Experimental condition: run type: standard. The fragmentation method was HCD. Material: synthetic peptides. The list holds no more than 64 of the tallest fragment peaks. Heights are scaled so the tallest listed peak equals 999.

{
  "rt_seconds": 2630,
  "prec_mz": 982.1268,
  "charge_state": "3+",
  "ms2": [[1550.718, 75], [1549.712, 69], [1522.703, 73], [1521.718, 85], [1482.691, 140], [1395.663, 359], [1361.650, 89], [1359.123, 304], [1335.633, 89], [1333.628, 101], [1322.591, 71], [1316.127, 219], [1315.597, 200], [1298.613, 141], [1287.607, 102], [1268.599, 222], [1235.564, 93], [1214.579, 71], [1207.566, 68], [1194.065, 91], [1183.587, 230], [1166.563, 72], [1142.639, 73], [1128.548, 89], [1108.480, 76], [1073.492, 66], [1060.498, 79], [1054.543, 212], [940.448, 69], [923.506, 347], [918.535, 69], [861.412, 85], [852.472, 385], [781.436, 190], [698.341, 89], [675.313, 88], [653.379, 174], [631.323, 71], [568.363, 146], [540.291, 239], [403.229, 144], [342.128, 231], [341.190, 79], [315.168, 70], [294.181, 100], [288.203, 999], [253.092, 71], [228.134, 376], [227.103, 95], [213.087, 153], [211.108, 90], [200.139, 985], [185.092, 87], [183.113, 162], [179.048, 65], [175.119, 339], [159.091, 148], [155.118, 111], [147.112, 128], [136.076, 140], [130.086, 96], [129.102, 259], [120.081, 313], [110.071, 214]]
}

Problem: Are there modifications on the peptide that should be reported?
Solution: No, nothing to report.

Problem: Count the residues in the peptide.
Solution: Its length is 27 residues.

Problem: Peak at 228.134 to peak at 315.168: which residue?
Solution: Observed 87.034, residue mass 87.032, matched to serine (S).

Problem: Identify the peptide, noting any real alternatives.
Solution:
- NLSGWMGRTGPGFTSPDEMAAQLHDLR, 90%

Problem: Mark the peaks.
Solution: 175.119 is y1 +R, 288.203 is y2 +L, 403.229 is y3 +D, 540.291 is y4 +H, 653.379 is y5 +L, 781.436 is y6 +Q, 852.472 is y7 +A, 923.506 is y8 +A, 1054.543 is y9 +M, 1183.587 is y10 +E, 1298.613 is y11 +D, 1395.663 is y12 +P, 698.341 is y12^2, 1482.691 is y13 +S, 1128.548 is y21^2, 1194.065 is y22^2 +M, 1315.597 is y24^2 +GW, 1359.123 is y25^2 +S, 228.134 is b2 +NL, 315.168 is b3 +S, 1060.498 is b10, 1214.579 is b12 +PG, 1361.650 is b13 +F, 1549.712 is b15 +TS, 1166.563 is y10-17, 211.108 is b2-17, 1073.492 is b21-18^2, 200.139 is a2, 1521.718 is a15, 185.092 is int. SP, 213.087 is int. PD, 253.092 is int. HD, 342.128 is int. PDE, 110.071 is H immonium, 120.081 is F immonium, 159.091 is W immonium, 1550.718 is b15 isotope

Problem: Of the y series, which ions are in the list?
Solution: y1, y2, y3, y4, y5, y6, y7, y8, y9, y10, y11, y12, y13, y21, y22, y24 and y25.